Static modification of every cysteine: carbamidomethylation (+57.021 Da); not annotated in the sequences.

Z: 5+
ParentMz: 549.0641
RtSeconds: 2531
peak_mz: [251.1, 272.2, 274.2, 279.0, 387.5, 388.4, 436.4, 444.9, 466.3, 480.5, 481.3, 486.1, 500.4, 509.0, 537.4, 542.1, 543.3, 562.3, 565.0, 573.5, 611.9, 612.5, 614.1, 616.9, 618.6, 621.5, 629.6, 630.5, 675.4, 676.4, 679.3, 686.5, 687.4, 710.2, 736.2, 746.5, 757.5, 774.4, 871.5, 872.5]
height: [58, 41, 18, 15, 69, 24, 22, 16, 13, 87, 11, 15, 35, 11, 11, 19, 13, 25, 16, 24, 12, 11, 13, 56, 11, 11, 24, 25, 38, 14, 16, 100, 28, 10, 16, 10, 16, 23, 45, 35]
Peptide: DYTGHGVHTAFHSGLVVFHYDEPR (high, 90%)
Calculated mass: 2740.2782 Da
Mass error: +2.1 ppm
Share of listed intensity explained: 13%
From protein: Methionine aminopeptidase (map, U1EVP3)
Location: 199-222
Taxon: Cutibacterium granulosum
Observed mass: 2740.284 Da
Fragment assignments:
a2	251.1
y2	272.2
b2	279.0
y5	679.3
y12(2+)	710.2

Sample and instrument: The sample was obtained from Cutibacterium granulosum DSM 20700. Proteins were digested with trypsin. Mass spectrometer: Orbitrap Fusion Lumos. Fragmentation method: CID. Fragments were measured at unit resolution, so match them within 0.5 m/z.